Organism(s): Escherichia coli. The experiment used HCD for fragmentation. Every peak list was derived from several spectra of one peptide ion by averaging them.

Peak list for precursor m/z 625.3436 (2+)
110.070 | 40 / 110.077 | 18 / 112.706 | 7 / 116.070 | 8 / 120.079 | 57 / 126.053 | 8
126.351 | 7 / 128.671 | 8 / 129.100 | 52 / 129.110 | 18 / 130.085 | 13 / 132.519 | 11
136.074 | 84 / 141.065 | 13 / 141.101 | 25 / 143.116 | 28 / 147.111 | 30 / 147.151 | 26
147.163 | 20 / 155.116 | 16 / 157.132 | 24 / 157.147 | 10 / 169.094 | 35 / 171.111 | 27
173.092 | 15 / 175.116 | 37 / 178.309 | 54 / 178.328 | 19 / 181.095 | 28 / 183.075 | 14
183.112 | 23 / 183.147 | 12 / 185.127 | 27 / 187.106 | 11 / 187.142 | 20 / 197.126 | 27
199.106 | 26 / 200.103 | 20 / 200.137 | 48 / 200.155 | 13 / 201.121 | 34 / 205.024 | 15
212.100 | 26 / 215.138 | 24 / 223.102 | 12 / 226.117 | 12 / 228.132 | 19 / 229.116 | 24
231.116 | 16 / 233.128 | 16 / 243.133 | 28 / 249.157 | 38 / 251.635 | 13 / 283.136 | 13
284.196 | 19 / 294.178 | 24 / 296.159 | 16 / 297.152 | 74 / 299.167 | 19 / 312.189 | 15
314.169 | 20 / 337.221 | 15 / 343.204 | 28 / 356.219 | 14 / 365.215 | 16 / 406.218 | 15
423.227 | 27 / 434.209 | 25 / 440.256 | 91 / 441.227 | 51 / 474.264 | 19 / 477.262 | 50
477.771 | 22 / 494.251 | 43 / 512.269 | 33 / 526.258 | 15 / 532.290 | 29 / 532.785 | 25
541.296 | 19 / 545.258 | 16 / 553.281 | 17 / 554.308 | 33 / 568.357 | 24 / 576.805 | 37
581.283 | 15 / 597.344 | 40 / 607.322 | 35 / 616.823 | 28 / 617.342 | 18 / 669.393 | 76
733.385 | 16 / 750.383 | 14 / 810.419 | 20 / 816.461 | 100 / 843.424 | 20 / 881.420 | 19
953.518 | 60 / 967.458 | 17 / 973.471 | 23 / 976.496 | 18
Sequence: PAQHFTKPPAR
Estimated confidence: firm, 99%
Competing matches: n/a
PTMs: none | Theoretical neutral mass: 1248.6727 Da | Matched intensity: 40% | Backbone bonds with an ion: 9 of 10 | Protein: DNA topoisomerase 1 (topA, P06612) | Position in protein: 466-476
Peak assignments: 110.070 [imm(H)], 120.079 [imm(F)], 129.110 [imm(R)], 141.101 [a2], 169.094 [b2], 175.116 [y1], 297.152 [b3], 343.204 [y3], 406.218 [a4], 423.227 [y4-NH3], 434.209 [b4], 440.256 [y4], 474.264 [internal FTKP], 477.262 [y8^2], 477.771 [y8^2+i], 494.251 [b9-NH3^2], 532.290 [y9-H2O^2], 532.785 [y9-NH3^2], 541.296 [y9^2], 553.281 [a5], 568.357 [y5], 576.805 [y10^2], 581.283 [b5], 616.823 [parent-NH3^2], 669.393 [y6], 810.419 [b7], 816.461 [y7], 953.518 [y8]